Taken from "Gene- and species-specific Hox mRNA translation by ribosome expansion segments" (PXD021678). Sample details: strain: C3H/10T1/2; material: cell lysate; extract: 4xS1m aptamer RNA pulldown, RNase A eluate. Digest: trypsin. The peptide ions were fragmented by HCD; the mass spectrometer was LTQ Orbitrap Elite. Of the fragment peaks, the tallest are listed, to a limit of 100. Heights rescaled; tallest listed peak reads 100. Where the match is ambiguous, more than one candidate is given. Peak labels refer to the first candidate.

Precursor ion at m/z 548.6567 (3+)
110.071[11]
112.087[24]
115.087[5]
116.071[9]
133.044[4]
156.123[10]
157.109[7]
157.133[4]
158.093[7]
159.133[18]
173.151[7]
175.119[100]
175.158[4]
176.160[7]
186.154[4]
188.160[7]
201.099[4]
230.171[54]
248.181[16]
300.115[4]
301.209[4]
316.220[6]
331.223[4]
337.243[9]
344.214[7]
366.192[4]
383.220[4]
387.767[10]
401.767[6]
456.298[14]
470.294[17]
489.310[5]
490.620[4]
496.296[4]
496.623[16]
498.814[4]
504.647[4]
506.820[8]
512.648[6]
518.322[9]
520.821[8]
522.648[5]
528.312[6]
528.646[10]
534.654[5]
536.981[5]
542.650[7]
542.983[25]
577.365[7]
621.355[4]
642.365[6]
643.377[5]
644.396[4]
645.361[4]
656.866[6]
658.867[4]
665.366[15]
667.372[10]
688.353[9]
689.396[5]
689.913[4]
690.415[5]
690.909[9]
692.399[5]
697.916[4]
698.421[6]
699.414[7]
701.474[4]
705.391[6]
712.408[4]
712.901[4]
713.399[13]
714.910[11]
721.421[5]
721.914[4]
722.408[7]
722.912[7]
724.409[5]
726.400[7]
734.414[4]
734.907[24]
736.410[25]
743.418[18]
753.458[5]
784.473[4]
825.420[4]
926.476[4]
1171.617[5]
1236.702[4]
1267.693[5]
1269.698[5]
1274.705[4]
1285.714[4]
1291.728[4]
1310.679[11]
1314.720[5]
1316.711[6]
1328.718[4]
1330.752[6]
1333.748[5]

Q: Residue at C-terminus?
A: Arginine, i.e. R.

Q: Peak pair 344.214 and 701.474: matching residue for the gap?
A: The step is 357.260; lysine (K) with a TMT 6/10/11-plex tag has residue mass 357.258 and matches it.

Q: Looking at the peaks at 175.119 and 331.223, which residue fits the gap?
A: Between the peaks lies a gap of 156.104, matching arginine (R), for which the residue mass is 156.101.

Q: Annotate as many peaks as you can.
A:
110.071  Imm-H
112.087  Imm-R-NH3
133.044  Imm-C(cam)
157.109  y1-H2O
158.093  y1-NH3
175.119  y1
230.171  cleaved tag
316.220  a1
331.223  y2
344.214  b1
401.767  b3 2+
470.294  b4 2+
520.821  b5 2+
542.650  precursor-H2O 3+
542.983  precursor-NH3 3+
577.365  b6 2+
642.365  y8-NH3 2+
688.353  y5-NH3
701.474  b2
705.391  y5
825.420  y6-NH3
926.476  y7-NH3

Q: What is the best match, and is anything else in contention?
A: {"[TMT6plex]-NK[TMT6plex]THTLC[Carbamidomethyl]RR": 0.99}

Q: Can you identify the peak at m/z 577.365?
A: What appears at m/z 577.365 is b6 2+, namely the first 6 residues (NKTHTL), charge 2+.

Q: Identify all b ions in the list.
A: b1, b2, b3, b4, b5 and b6.